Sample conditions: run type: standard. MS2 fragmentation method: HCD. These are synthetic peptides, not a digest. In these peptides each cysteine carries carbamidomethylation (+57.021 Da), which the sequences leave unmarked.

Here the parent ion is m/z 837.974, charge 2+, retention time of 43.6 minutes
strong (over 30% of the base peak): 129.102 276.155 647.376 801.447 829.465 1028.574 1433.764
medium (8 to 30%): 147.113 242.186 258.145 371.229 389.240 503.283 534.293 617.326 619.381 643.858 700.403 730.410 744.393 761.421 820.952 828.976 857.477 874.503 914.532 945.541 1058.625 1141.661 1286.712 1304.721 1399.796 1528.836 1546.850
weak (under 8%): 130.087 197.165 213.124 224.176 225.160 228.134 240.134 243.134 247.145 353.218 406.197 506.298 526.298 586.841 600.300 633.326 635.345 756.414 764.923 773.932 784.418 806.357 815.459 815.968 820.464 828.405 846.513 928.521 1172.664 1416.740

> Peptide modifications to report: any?
The answer is no.

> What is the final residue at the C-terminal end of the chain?
K, that is, lysine.

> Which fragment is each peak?
y1-H2O	129.10
y1-NH3	130.09
y1	147.11
b2-H2O	224.18
b2-NH3	225.16
int(LN)	228.13
b2	242.19
int(LE)	243.13
y2-H2O	258.15
y2	276.16
b3-H2O	353.22
b3	371.23
y3	389.24
int(LEY)	406.20
y4	503.28
a4	506.30
b4	534.29
b10^2	586.84
y5-NH3	600.30
y5	617.33
a5	619.38
b11-NH3^2	635.35
b11^2	643.86
b5	647.38
b12^2	700.40
y6	730.41
b6-NH3	744.39
b13-NH3^2	756.41
b6	761.42
b13^2	764.92
y13^2	773.93
y7-NH3	784.42
y7	801.45
precursor-H2O^2	828.98
precursor-NH3^2	829.47
a7	846.51
b7-NH3	857.48
b7	874.50
y8	914.53
b8-NH3	928.52
b8	945.54
y9	1028.57
b9	1058.63
y10	1141.66
b10	1172.66
b11	1286.71
y11	1304.72
b12	1399.80
y12-NH3	1416.74
y12	1433.76
b13	1528.84
y13	1546.85

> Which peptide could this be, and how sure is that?
- KLEYLNLALNNIEK - 0.99

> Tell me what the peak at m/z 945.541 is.
The peak at m/z 945.541 is the ion b8, which here means the first 8 residues (KLEYLNLA), charge 1+.

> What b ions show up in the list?
b2, b3, b4, b5, b6, b7, b8, b9, b10, b11, b12 and b13.

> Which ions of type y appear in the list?
y1, y2, y3, y4, y5, y6, y7, y8, y9, y10, y11, y12 and y13.